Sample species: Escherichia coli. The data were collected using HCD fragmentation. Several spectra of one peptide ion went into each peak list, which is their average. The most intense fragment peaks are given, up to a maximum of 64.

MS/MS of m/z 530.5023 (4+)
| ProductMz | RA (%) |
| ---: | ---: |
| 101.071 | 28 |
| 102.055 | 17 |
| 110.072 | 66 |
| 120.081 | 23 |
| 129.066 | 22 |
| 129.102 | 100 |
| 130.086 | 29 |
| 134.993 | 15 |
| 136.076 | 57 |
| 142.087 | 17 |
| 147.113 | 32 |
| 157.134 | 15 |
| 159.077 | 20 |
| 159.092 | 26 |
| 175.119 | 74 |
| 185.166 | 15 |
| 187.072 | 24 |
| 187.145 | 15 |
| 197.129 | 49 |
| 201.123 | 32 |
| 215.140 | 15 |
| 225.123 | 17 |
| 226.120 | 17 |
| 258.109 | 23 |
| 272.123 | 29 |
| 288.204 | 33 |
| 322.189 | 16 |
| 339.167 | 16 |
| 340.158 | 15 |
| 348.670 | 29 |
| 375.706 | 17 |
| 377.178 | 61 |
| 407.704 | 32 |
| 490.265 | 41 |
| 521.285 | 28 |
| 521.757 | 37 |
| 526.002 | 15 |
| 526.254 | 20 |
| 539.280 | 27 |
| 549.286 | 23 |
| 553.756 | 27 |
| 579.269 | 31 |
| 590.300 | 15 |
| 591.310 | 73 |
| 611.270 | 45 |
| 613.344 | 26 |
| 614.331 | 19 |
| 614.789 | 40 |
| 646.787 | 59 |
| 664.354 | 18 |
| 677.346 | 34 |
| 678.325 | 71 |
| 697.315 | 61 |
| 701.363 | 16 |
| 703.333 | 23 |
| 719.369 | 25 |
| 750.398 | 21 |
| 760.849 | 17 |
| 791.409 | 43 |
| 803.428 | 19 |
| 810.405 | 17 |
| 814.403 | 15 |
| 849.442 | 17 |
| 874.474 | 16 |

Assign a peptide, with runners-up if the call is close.
QLDNKDIADYEHNQLM(ox)R
Estimated probability: 99%

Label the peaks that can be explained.
a1 101.071 | imm. E 102.055 | imm. H 110.072 | imm. Y 136.076 | y1 175.119 | b2-NH3 225.123 | y5++ 339.167 | b6-H2O++ 348.670 | y6-CH4SO++ 375.706 | y6++ 407.704 | y8-CH4SO++ 521.757 | precursor-H2O++++ 526.002 | precursor-NH3++++ 526.254 | y8++ 553.756 | y9-CH4SO++ 579.269 | y9++ 611.270 | y5-CH4SO 613.344 | y10-CH4SO++ 614.789 | y10++ 646.787 | y5 677.346 | b6-NH3 697.315 | y11++ 703.333 | y6-CH4SO 750.398 | y12++ 760.849 | b7-NH3 810.405 | y6 814.403

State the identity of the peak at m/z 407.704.
That peak, m/z 407.704, is y6++: the last 6 residues (HNQLMR), charge 2+.

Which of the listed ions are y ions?
y1, y5, y6, y8, y9, y10, y11 and y12.

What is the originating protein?
Phosphoenolpyruvate carboxylase (ppc, P00864), residues 160 to 176.